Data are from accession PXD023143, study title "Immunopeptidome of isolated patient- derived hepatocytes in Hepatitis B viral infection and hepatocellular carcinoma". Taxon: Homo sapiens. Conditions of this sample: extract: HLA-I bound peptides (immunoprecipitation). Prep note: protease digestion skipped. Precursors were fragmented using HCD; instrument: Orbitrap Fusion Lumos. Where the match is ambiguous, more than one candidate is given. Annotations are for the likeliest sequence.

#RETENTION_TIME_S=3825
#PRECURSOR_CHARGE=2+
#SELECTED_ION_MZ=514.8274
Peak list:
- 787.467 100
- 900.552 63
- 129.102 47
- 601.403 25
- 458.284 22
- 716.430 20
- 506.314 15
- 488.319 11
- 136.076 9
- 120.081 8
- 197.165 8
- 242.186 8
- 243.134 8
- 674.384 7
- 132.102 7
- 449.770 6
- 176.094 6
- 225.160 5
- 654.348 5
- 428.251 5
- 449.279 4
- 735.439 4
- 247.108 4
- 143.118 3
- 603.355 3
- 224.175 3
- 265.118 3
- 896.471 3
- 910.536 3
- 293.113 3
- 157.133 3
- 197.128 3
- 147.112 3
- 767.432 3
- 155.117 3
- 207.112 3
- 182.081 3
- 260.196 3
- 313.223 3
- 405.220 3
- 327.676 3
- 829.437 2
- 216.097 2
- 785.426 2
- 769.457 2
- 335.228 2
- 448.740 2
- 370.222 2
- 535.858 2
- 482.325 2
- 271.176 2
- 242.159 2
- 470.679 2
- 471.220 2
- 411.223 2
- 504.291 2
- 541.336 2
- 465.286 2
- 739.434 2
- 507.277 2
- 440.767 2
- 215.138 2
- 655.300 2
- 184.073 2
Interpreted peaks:
y1: 132.102
y4: 488.319
y5: 601.403
y6: 716.430
y7: 787.467
y8: 900.552
b2: 242.186
b3: 313.223
b4: 428.251
b5: 541.336
b8++: 449.279
y7-H2O: 769.457
b2-H2O: 224.175
b2-NH3: 225.160
b4-NH3: 411.223
b8-NH3++: 440.767
precursor-NH3++: 506.314
Peptide candidates:
#1 KLADLSLRI, 0.95
Formula: C46H85N13O13
Precursor mass error: +1.2 ppm
Explained intensity: 56%
Backbone bonds with an ion: 6 of 8
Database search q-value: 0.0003
Protein's organism: Homo sapiens
Measured neutral mass: 1027.640 Da